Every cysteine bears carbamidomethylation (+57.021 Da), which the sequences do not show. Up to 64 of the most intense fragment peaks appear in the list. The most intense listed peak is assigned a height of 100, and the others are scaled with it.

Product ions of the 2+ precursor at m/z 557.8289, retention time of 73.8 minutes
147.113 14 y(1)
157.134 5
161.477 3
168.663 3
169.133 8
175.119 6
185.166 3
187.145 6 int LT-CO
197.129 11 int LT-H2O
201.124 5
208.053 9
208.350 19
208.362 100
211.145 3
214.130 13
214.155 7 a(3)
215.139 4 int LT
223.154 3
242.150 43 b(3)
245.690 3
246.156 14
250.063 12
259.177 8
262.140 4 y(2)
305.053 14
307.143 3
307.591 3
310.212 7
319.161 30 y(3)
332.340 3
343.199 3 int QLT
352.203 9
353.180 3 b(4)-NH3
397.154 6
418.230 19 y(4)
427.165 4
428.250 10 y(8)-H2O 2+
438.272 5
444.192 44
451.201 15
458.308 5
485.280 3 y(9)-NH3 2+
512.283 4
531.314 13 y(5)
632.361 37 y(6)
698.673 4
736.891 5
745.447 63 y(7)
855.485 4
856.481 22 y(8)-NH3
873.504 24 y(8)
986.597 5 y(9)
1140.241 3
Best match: GALQLTLVGDK
Confidence: 0.99
Formula: C49H87N13O16 | Mass error: +3.5 ppm | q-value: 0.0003 | Protein's organism: Mus musculus | Measured neutral mass: 1113.643 Da | Order not fixed by the main ion series: G1-A2

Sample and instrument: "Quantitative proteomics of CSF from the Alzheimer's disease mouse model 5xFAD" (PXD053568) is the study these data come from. The sample is from Mus musculus. Sample conditions: material: cerebrospinal fluid. Protease used: trypsin. Fragmentation was carried out by HCD, with Q Exactive HF as the instrument.